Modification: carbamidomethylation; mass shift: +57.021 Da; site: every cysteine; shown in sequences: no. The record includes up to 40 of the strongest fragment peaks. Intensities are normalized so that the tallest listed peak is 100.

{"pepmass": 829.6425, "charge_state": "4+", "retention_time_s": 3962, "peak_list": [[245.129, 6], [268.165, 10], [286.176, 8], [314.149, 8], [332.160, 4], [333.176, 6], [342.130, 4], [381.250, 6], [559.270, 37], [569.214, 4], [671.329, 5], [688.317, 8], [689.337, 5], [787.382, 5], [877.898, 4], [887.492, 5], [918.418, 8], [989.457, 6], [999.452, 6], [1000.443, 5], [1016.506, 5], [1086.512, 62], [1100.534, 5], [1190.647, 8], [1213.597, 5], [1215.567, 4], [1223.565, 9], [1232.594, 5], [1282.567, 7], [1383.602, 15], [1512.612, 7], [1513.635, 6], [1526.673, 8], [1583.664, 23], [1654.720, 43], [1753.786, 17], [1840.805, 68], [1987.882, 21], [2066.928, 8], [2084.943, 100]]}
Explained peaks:
ion	m/z
y(3)+	333.18
y(5)+	559.27
y(6)+	688.32
y(7)+	787.38
y(8)+	918.42
y(9)+	989.46
y(10)+	1086.51
y(11)+	1223.57
y(12)+	1383.60
y(14)+	1583.66
y(15)+	1654.72
y(16)+	1753.79
y(17)+	1840.81
y(18)+	1987.88
y(19)+	2084.94
b(3)+	286.18
b(9)+	887.49
y(19)-H2O+	2066.93
b(3)-H2O+	268.17
b(4)-H2O+	381.25
b(11)-NH3+	1100.53
b(12)-H2O+	1213.60
PF internal	245.13
PFS-H2O internal	314.15
PFS internal	332.16
PED internal	342.13
ID: VVSLTTTNAETNPFSVAAECHPAMVEPEDAK (0.99)
Calculated mass: 3314.5435 Da
Precursor mass error: -0.8 ppm
Share of listed intensity explained: 86%
Backbone bonds with an ion: 17 of 30
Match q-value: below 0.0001
Protein match: Dienelactone hydrolase domain-containing protein (SMACR_05023, A0A8S9A2Q1)
Residues: 230-260
Taxon: Sordaria macrospora
Residues the ladder does not order: V1-S3, L4-A9, E10-N12, A18-E19, P27-E28, D29-K31

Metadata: Origin (species): Sordaria macrospora. Recorded for this sample: strain: R19027 (wild type); genotype: wild type; genome: PRJNA391581; material: mycelium; time: 7 days; medium: BMM liquid medium; method: trypsin digestion, pH 8. Enzymatic digestion was performed using trypsin.